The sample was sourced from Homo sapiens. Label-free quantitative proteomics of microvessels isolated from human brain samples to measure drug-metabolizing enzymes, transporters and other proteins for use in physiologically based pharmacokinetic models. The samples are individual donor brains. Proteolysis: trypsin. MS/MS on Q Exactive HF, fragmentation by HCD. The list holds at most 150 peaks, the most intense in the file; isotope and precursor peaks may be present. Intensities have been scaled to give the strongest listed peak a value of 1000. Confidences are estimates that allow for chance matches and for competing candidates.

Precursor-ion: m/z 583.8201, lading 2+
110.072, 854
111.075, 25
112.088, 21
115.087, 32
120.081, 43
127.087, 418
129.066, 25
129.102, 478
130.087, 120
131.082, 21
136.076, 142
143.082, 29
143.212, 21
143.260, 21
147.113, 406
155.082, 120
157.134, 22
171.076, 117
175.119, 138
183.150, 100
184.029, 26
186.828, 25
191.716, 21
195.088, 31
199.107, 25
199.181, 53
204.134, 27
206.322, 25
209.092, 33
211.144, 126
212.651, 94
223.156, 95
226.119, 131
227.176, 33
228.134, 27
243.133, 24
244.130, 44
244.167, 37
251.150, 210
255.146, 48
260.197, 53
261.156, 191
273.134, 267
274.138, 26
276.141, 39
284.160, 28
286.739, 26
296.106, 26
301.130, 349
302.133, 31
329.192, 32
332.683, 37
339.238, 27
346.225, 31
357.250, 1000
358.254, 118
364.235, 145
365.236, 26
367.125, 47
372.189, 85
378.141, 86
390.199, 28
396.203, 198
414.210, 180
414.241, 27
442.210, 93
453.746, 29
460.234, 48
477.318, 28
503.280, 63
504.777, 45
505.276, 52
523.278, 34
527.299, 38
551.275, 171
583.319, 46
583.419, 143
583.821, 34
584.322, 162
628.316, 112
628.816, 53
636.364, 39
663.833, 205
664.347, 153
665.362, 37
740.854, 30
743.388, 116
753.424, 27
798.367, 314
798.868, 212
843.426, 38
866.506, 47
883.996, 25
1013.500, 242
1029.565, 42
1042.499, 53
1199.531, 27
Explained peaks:
- 147.113: y1
- 261.156: y2
- 390.199: y3
- 503.280: y4
- 753.424: y6
- 866.506: y7
- 1029.565: y8
- 301.130: b2
- 414.210: b3
- 551.275: b4
- 276.141: b4 2+
- 664.347: b5
- 332.683: b5 2+
- 453.746: b7 2+
- 129.102: y1-H2O
- 130.087: y1-NH3
- 244.130: y2-NH3
- 372.189: y3-H2O
- 396.203: b3-H2O
- 273.134: a2
- 523.278: a4
- 636.364: a5
- 583.821: precursor 2+
- 364.235: LHI internal
- 477.318: LHII internal
- 527.299: YLHI internal
- 110.072: immonium H
- 136.076: immonium Y
- 111.075: immonium H isotope
- 274.138: a2 isotope
- 302.133: b2 isotope
- 365.236: LHI internal isotope
Candidate peptides:
  HYLHIIENK: very strong
Mods: none; Theoretical neutral mass: 1165.6244 Da; Share of listed intensity explained: 43%; Cleavages seen: 8 of 8; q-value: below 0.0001; Source protein: Phenylalanine--tRNA ligase beta subunit (FARSB, Q9NSD9); Location: 209-217; Taxon: Homo sapiens; Neutral mass: 1165.626 Da